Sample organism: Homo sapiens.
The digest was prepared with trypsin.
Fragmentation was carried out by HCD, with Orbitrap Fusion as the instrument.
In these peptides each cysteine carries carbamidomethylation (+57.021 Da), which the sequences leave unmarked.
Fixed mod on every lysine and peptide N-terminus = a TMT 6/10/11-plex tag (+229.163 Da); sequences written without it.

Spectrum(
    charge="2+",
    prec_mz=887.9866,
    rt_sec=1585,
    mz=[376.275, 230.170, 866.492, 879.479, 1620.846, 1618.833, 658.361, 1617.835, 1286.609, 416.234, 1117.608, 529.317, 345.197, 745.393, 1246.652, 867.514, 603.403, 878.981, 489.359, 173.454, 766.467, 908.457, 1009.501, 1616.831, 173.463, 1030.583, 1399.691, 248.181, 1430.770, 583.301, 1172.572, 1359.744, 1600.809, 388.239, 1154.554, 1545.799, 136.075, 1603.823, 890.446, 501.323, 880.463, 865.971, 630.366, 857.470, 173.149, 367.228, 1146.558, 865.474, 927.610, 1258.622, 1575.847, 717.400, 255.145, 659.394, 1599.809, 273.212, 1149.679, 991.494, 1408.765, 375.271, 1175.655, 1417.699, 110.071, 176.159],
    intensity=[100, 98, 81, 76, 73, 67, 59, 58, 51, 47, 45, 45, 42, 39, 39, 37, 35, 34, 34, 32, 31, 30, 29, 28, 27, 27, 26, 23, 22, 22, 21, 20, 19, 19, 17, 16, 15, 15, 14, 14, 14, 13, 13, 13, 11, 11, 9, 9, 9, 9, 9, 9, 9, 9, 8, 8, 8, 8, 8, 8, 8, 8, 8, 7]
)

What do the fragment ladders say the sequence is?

The neutral mass of the precursor (m/z 887.9866, 2+) is 1773.959 Da.

Start at 19.018 (water plus a proton) and follow the y series from the C-terminus:
y1 376.275: +357.257 = K(+229.16)
y2 489.359: +113.084 = L/I
y3 603.403: +114.044 = N
y4 766.467: +163.064 = Y
y5 867.514: +101.047 = T
y6 1030.583: +163.069 = Y
y7 1117.608: +87.025 = S
y8 1246.652: +129.044 = E
y9 1359.744: +113.092 = L/I
y10 1430.770: +71.026 = A
MH+ minus the last y ion: 344.20 = maybe D, after taking off the terminal +229.16

b series, N-terminal residue first, counted from a proton (1.007):
b1 345.197: +344.190 = maybe D, after taking off the terminal +229.16
b2 416.234: +71.037 = A
b3 529.317: +113.083 = L/I
b4 658.361: +129.044 = E
b5 745.393: +87.032 = S
b6 908.457: +163.064 = Y
b7 1009.501: +101.044 = T
b8 1172.572: +163.071 = Y
b9 1286.609: +114.037 = N
b10 1399.691: +113.082 = L/I
What remains between the final b ion and the whole peptide (MH+, less water)? 357.26 = K(+229.16)

So far the sequence reads [gap 344.190]ALESYTYNLK, with masses in place of the unread parts. I and L are not distinguished.

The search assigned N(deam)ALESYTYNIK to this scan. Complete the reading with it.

The gap of 344.190 is (tmt)-N(deam), calculated 344.190.
The whole peptide comes to 1773.955 Da, against 1773.959 measured.

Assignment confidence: very high
Fragment ions: 376.28 y1; 230.17 tag ion; 879.48 parent-NH3^2; 658.36 b4; 1286.61 b9; 416.23 b2; 1117.61 y7; 529.32 b3; 345.20 b1; 745.39 b5; 1246.65 y8; 867.51 y5; 603.40 y3; 878.98 parent-H2O^2; 489.36 y2; 766.47 y4; 908.46 b6; 1009.50 b7; 1030.58 y6; 1399.69 b10; 1430.77 y10; 1172.57 b8; 1359.74 y9; 388.24 a2; 1154.55 b8-H2O; 136.08 Y immonium; 890.45 b6-H2O; 501.32 a3; 880.46 a6; 630.37 a4; 1258.62 a9; 717.40 a5; 991.49 b7-H2O